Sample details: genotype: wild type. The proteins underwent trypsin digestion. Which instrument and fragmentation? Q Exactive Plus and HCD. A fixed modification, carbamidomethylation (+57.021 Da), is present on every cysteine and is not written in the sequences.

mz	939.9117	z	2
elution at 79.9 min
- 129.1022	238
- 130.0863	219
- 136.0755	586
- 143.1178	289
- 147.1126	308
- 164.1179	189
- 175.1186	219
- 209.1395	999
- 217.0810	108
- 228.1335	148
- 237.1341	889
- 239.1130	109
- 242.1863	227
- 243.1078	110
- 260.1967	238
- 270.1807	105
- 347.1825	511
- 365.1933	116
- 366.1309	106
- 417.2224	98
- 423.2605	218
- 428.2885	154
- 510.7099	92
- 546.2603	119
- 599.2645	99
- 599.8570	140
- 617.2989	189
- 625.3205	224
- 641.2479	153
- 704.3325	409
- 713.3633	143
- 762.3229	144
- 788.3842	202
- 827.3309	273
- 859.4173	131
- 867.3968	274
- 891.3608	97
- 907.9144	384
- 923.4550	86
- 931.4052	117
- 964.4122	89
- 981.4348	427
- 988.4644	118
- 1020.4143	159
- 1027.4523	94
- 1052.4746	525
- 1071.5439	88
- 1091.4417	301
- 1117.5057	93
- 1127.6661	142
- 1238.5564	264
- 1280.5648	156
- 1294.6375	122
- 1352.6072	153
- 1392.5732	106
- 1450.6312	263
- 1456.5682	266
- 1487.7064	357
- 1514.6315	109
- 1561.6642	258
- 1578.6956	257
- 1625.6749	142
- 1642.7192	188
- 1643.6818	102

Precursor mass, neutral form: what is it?
The value is 1877.809 Da, the product of (m/z − 1.00728) and 2.

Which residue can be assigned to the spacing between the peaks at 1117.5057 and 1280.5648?
The spacing comes out at 163.0591. That corresponds to tyrosine (Y), residue mass 163.0633.

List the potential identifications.
HVQSM(ox)YEEAYSDYLK
Estimated probability: 0.99

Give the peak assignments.
147.1126 = y1, 260.1967 = y2, 423.2605 = y3, 625.3205 = y5, 788.3842 = y6, 859.4173 = y7, 988.4644 = y8, 1117.5057 = y9, 1280.5648 = y10, 1514.6315 = y12, 237.1341 = b2, 365.1933 = b3, 599.2645 = b5, 762.3229 = b6, 891.3608 = b7, 1020.4143 = b8, 510.7099 = b8++, 1091.4417 = b9, 1456.5682 = b12, 129.1022 = y1-H2O, 130.0863 = y1-NH3, 242.1863 = y2-H2O, 1450.6312 = y12-CH4SO, 1578.6956 = y13-CH4SO, 1625.6749 = y13-NH3, 347.1825 = b3-H2O, 1027.4523 = b9-CH4SO, 1392.5732 = b12-CH4SO, 209.1395 = a2, 907.9144 = precursor-CH4SO++, 931.4052 = precursor-NH3++, 228.1335 = int VQ, 366.1309 = int YSD, 136.0755 = Y immonium

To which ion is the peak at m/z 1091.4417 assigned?
Peak at m/z 1091.4417, assigned b9: the first 9 residues (HVQSMYEEA), charge 1+.